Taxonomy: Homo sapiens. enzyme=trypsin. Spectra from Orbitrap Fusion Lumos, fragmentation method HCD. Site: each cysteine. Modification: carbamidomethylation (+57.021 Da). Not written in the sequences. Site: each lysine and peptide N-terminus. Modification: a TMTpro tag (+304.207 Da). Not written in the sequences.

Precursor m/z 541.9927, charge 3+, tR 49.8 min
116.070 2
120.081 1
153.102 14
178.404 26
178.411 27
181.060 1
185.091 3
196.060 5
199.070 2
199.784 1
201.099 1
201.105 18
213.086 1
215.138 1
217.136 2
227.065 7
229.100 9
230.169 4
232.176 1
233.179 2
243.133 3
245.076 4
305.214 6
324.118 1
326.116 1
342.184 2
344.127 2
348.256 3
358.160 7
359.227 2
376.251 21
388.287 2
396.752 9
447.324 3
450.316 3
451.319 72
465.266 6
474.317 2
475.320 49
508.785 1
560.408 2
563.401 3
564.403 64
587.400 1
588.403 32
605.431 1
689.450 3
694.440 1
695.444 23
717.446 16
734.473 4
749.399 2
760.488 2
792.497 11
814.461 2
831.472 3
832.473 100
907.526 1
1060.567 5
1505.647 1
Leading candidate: AVLEDPMLK - 99%
Monoisotopic mass: 1622.9563 Da | Mass error: +0.0 ppm | Cleavages seen: 8 of 8 | From protein: Phosphatidylinositol 3-kinase catalytic subunit type 3 (PIK3C3, Q8NEB9) | Stretches of unproven order: none
Ions assigned:
116.070 2 unknown
120.081 1 unknown
153.102 14 unknown
178.404 26 unknown
178.411 27 unknown
181.060 1 unknown
185.091 3 int DP-CO
196.060 5 unknown
199.070 2 unknown
199.784 1 unknown
201.099 1 unknown
201.105 18 int PM-CO
213.086 1 int DP
215.138 1 int LE-CO
217.136 2 unknown
227.065 7 int ED-H2O
229.100 9 int PM
230.169 4 unknown
232.176 1 unknown
233.179 2 unknown
243.133 3 int LE
245.076 4 int ED
305.214 6 tag ion
324.118 1 unknown
326.116 1 unknown
342.184 2 int PML
344.127 2 int DPM
348.256 3 a1
358.160 7 int LED
359.227 2 unknown
376.251 21 b1
388.287 2 unknown
396.752 9 y4^2
447.324 3 a2
450.316 3 unknown
451.319 72 y1
465.266 6 unknown
474.317 2 unknown
475.320 49 b2
508.785 1 unknown
560.408 2 a3
563.401 3 unknown
564.403 64 y2
587.400 1 unknown
588.403 32 b3
605.431 1 unknown
689.450 3 a4
694.440 1 unknown
695.444 23 y3
717.446 16 b4
734.473 4 unknown
749.399 2 unknown
760.488 2 unknown
792.497 11 y4
814.461 2 b5-H2O
831.472 3 unknown
832.473 100 b5
907.526 1 y5
1060.567 5 b7
1505.647 1 unknown